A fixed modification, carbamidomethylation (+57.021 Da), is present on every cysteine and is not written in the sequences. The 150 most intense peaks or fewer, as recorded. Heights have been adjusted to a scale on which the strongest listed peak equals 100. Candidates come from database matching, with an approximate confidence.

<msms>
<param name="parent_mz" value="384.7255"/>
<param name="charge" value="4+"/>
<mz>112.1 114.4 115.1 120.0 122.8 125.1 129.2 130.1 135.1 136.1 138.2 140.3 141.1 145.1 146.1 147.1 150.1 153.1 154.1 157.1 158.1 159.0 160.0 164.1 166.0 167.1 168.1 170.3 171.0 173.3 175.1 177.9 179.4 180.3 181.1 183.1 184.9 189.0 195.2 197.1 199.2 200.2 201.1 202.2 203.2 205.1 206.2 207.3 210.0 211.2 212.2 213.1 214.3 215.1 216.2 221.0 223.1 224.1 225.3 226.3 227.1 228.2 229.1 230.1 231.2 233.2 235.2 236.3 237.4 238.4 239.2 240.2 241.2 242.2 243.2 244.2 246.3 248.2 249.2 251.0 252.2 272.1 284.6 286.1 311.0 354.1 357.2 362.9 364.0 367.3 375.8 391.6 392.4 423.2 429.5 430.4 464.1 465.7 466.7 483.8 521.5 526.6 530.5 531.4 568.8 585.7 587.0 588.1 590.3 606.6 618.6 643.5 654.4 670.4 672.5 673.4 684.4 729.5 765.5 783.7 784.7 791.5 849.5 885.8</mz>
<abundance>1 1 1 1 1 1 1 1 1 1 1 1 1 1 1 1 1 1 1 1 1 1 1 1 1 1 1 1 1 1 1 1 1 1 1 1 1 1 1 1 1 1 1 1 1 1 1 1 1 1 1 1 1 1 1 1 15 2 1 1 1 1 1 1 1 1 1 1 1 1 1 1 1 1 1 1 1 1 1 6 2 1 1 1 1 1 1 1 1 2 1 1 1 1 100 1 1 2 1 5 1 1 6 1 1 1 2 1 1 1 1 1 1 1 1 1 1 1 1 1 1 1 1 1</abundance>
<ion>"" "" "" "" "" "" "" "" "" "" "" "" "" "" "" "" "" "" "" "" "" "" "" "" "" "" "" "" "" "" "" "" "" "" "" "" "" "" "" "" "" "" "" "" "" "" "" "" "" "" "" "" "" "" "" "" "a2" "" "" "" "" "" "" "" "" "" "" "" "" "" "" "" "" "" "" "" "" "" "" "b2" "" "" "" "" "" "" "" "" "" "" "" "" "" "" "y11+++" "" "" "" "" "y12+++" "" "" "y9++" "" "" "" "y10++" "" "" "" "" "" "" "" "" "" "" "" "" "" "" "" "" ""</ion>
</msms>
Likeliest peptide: SYILEAIKDSLKR
Conf.: 99%
Modifications: none; Formula: C69H118N18O21; Intensity explained: 82%; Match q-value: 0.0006; Protein match: S1 RNA binding domain protein (NWMN_1969, A0A0H3KHW5); Protein's organism: Staphylococcus aureus; Measured neutral mass: 1534.873 Da; Stretches of unproven order: E5-R13

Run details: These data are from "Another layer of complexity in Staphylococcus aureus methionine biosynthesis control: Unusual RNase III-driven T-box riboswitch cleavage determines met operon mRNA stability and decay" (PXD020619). Sample species: Staphylococcus aureus subsp. aureus str. Newman. Recorded for this sample: strain: Newman; material: cells; medium: chemically defined medium without methionine; treatment: methionine addition after methionine deprivation; dose: 10 mM methionine. Proteolytic enzyme: trypsin. Expect fragment mass errors of up to 0.5 m/z.